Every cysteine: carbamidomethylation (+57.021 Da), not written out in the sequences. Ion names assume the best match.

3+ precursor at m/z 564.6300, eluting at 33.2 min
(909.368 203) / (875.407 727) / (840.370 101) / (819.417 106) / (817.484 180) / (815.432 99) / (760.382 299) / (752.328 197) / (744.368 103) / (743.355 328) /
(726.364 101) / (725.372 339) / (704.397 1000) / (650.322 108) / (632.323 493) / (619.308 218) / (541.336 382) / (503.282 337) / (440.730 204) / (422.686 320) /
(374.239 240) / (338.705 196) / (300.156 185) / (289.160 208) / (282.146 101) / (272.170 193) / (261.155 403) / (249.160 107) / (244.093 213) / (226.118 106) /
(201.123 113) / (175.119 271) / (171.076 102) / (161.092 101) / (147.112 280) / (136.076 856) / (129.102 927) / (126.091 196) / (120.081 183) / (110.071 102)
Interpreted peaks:
* 147.112 = y1
* 261.155 = y2
* 374.239 = y3
* 503.282 = y4
* 632.323 = y5
* 760.382 = y6
* 875.407 = y7
* 541.336 = b4
* 704.397 = b5
* 817.484 = b6
* 129.102 = y1-H2O
* 743.355 = y6-NH3
* 244.093 = int(DQ)
* 136.076 = Imm-Y
Proposed peptide: (ac)-IKEKYIDQEELNK, 0.90
Modifications: acetylation on the N-terminus
Molecular formula: C75H122N18O26
Theoretical neutral mass: 1690.8778 Da
Precursor error: -5.7 ppm
Bond coverage: 9 of 12
Neutral mass: 1690.868 Da
Order taken from the database: I1-K4

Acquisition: The sample is from Homo sapiens. Proteins were cut into peptides with trypsin. Fragmentation = HCD.